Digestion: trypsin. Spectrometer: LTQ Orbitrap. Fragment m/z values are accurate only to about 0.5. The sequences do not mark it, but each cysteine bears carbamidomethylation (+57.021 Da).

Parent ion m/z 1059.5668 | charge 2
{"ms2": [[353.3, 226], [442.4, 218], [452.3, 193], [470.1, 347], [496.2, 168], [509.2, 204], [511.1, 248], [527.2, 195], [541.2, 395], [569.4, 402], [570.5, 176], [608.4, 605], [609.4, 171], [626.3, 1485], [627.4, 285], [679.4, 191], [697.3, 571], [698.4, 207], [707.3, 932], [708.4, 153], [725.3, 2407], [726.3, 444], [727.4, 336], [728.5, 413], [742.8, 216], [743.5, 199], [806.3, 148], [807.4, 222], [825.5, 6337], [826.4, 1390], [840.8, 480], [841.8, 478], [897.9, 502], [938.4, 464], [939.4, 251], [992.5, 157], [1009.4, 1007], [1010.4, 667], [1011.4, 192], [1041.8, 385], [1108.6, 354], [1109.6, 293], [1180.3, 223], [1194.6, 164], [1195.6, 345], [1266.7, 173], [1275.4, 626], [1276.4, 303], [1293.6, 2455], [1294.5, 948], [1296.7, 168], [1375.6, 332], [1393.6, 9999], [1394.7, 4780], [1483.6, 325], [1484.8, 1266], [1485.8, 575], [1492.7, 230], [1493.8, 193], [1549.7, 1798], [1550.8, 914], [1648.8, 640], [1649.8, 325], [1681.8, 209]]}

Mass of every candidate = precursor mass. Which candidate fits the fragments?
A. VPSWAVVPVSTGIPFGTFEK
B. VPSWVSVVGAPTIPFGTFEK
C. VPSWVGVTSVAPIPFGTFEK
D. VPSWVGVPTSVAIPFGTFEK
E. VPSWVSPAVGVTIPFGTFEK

Result: D, VPSWVGVPTSVAIPFGTFEK. Compare the matched b and y ions: 9 for A, 10 for B, 16 for C, 18 for D and 12 for E.

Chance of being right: 99%
Interpreted peaks: 470.1 = b4, 541.2 = a5, 569.4 = b5, 570.5 = b5 M+1, 608.4 = b6-H2O, 609.4 = b6-H2O M+1, 626.3 = b6, 627.4 = b6 M+1, 707.3 = b7-H2O, 708.4 = b7-H2O M+1, 725.3 = b7, 726.3 = b7 M+1, 807.4 = y7-H2O, 825.5 = y7, 826.4 = y7 M+1, 938.4 = y8, 939.4 = y8 M+1, 1009.4 = y9, 1108.6 = y10, 1109.6 = b11, 1195.6 = y11, 1293.6 = b13, 1294.5 = b13 M+1, 1375.6 = y13-H2O, 1393.6 = y13, 1394.7 = y13 M+1, 1492.7 = y14, 1493.8 = y14 M+1, 1549.7 = y15, 1550.8 = y15 M+1, 1648.8 = y16, 1649.8 = y16 M+1